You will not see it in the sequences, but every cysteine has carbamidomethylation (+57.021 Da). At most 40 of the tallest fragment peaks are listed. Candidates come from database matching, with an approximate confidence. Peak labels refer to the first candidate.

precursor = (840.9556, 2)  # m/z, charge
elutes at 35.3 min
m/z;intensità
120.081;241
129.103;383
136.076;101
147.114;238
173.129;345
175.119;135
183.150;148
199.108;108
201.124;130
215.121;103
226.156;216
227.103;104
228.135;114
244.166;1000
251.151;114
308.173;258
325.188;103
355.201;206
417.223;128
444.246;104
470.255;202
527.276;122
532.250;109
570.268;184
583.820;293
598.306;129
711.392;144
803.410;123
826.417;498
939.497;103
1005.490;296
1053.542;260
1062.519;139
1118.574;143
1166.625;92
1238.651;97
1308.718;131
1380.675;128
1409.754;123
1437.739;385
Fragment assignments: 244.166 [y2], 826.417 [b8], 1437.739 [b14], 129.103 [y1-H2O], 1053.542 [b10], 147.114 [y1], 226.156 [y2-H2O], 355.201 [y3-H2O], 711.392 [b7], 1308.718 [b13], 1409.754 [a14], 444.246 [y4], 939.497 [b9], 1166.625 [b11]
Peptide call: MIAS(-h2o)QVVDINLAAEPK
Chance of being right: 0.55
Runners-up: MIASQVVD(-h2o)INLAAEPK [0.25]
The peaks do not settle the modification site.

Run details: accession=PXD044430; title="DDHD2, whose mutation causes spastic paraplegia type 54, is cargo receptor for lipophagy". The sample originates from Homo sapiens. Peptides were generated by digestion with trypsin. MS instrument: Orbitrap Fusion Lumos | fragmentation: HCD.